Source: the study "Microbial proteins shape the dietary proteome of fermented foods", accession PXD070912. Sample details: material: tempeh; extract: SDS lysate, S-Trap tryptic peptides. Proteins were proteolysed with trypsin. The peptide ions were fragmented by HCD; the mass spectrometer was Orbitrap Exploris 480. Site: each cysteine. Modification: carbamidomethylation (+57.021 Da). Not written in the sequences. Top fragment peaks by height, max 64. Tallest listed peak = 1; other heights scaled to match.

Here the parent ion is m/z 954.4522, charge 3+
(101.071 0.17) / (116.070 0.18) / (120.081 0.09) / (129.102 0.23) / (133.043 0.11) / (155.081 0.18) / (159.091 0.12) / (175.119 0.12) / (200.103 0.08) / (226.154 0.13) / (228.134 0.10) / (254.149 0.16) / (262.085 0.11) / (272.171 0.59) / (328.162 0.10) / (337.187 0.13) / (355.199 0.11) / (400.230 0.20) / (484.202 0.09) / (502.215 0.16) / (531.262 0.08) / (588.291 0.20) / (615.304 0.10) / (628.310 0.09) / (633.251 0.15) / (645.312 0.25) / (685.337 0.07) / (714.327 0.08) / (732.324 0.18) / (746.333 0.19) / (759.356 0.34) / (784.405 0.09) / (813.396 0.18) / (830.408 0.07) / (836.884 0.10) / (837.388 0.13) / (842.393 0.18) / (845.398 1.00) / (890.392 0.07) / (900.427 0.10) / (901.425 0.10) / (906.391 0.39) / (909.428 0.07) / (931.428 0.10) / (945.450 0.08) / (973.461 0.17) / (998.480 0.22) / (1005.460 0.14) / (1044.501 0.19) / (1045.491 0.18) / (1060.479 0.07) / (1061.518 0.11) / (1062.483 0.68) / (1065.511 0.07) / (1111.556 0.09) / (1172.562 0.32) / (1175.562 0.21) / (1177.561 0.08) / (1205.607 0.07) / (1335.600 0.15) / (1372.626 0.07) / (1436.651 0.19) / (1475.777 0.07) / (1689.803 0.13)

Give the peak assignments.
175.12: y1 | 272.17: y2 | 400.23: y3 | 588.29: y5 | 645.31: y6 | 759.36: y7 | 906.39: y8 | 1005.46: y9 | 1062.48: y10 | 1175.56: y11 | 1335.60: y12 | 1436.65: y13 | 1689.80: y16 | 909.43: y17²⁺ | 502.22: b5 | 615.30: b6 | 746.33: b7 | 845.40: b8 | 973.46: b9 | 1044.50: b10 | 1172.56: b11 | 842.39: y8-CH4SO | 998.48: y10-CH4SO | 836.88: y16-NH3²⁺ | 900.43: y17-H2O²⁺ | 484.20: b5-H2O | 155.08: internal-PG | 200.10: internal-QA | 228.13: internal-VQ | 254.15: internal-PGV | 262.09: internal-TC | 328.16: internal-QAQ | 355.20: internal-PGVT | 628.31: internal-PGVTCL | 101.07: imm. Q | 133.04: imm. C(cam) | 837.39: y16-NH3²⁺ iso1

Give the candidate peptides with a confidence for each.
ISGEDLMVQAQPGVTCLGVM[+15.9949]NGGMQPR
Conf.: 99%

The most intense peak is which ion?
Assignment for m/z 845.398: b8, i.e. the first 8 residues (ISGEDLMV), charge 1+.

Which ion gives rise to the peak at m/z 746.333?
The signal at m/z 746.333 corresponds to b7, namely the first 7 residues (ISGEDLM), charge 1+.